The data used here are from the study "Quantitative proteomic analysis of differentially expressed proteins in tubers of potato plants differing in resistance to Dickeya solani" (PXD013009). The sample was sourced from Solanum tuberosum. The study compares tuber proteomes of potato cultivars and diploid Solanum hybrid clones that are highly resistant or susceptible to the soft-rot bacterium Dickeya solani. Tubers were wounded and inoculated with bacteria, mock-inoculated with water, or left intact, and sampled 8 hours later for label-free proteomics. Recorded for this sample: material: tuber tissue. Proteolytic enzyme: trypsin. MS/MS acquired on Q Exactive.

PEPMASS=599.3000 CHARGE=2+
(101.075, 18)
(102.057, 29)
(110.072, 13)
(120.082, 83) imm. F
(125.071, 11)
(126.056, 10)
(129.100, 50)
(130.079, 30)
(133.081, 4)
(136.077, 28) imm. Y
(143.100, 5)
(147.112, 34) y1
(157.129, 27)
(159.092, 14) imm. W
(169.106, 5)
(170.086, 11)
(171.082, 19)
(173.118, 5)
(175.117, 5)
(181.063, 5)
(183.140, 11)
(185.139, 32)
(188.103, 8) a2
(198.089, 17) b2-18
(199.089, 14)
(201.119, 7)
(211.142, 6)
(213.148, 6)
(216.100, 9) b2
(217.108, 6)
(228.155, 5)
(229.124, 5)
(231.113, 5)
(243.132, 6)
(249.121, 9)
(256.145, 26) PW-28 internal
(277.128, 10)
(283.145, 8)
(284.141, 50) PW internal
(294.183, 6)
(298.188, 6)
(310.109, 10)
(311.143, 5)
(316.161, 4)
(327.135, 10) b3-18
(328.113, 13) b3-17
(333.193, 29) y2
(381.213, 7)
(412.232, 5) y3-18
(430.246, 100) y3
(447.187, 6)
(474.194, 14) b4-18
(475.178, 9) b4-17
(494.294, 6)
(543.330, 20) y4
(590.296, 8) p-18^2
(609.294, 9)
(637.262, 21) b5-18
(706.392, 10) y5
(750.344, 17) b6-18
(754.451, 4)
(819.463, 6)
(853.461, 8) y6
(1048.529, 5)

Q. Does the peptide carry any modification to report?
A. None.

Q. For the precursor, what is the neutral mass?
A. It is 1196.585 Da, since (m/z − 1.00728) × 2 gives that value.

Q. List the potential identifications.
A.
1) QSEFYLPWK, firm, 99%